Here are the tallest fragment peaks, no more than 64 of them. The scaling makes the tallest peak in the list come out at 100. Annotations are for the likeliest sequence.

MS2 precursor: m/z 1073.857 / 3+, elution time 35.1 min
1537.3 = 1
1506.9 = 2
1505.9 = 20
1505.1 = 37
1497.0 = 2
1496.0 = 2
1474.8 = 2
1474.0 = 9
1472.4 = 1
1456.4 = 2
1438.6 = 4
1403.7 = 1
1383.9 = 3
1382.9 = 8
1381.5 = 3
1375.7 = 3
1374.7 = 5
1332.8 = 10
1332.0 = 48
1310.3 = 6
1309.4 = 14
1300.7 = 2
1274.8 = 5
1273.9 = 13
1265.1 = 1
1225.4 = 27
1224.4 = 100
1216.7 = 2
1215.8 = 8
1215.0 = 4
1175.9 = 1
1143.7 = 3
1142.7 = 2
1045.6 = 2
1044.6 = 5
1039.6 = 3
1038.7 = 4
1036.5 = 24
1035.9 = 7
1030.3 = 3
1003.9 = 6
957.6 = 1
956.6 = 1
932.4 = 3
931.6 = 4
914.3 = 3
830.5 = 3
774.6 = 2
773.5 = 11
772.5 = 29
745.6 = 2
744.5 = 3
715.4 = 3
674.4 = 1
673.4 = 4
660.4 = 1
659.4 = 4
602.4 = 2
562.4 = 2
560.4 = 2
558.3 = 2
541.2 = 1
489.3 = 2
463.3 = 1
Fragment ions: 602.4: b5 | 673.4: b6 | 674.4: b6 isotope | 772.5: b7 | 773.5: b7 isotope | 1036.5: y30+++ | 1038.7: b21++ | 1142.7: b11 | 1224.4: y24++ | 1273.9: y25++ | 1309.4: y26++ | 1505.1: y29++
Best match: LPPFFAVPTTAGTGSEATVC(+57.02)AVITDTSN(+0.98)HEK [long shot, 30%] or LPPFFAVPTTAGTGSEATVC(+57.02)AVITDTSNHEK isolated at M+1 [long shot, 5%]
Measured neutral mass: 3218.549 Da

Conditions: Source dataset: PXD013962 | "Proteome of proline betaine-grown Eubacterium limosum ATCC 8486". The biological source of the sample is Eubacterium limosum. Protein digestion was performed with trypsin. The experiment used Orbitrap Fusion as its mass spectrometer. Low-resolution MS/MS; allow 0.5 m/z on fragment masses.